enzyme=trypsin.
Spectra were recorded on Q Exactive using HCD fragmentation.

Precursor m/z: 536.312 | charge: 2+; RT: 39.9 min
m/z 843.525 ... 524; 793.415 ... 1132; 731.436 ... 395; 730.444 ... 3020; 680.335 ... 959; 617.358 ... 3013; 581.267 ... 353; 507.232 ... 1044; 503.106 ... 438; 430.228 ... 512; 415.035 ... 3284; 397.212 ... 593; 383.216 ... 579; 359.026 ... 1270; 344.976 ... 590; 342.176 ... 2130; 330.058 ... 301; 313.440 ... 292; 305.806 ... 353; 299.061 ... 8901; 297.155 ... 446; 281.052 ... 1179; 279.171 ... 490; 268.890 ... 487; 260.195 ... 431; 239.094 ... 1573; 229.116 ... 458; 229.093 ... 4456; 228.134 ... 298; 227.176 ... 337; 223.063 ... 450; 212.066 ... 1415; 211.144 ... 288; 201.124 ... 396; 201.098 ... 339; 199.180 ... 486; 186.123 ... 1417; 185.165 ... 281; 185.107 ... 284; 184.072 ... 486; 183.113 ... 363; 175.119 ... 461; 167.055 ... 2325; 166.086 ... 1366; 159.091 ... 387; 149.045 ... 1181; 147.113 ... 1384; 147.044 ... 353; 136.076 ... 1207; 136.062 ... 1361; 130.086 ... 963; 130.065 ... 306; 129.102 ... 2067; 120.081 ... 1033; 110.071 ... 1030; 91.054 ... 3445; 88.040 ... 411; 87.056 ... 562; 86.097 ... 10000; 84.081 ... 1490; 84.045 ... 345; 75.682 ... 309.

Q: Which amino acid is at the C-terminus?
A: Lysine [K].

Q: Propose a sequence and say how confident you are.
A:
#1 NNILGSNVLK (confidence 99%)

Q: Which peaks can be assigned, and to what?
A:
84.081: imm K-NH3
86.097: imm L/I
87.056: a1
129.102: y1-H2O
130.086: y1-NH3
147.113: y1
201.098: a2
212.066: b2-NH3
229.093: b2
260.195: y2
342.176: b3
617.358: y6
730.444: y7
843.525: y8

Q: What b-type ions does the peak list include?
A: b2 and b3.

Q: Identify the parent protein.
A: Exosome complex component RRP43 (RRP43, P25359), residues 72 to 81.

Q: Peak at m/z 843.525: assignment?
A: Identity of m/z 843.525: y8 - the last 8 residues (ILGSNVLK), charge 1+.

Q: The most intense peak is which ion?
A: The signal at m/z 86.097 corresponds to imm L/I, namely the immonium ion of leucine or isoleucine.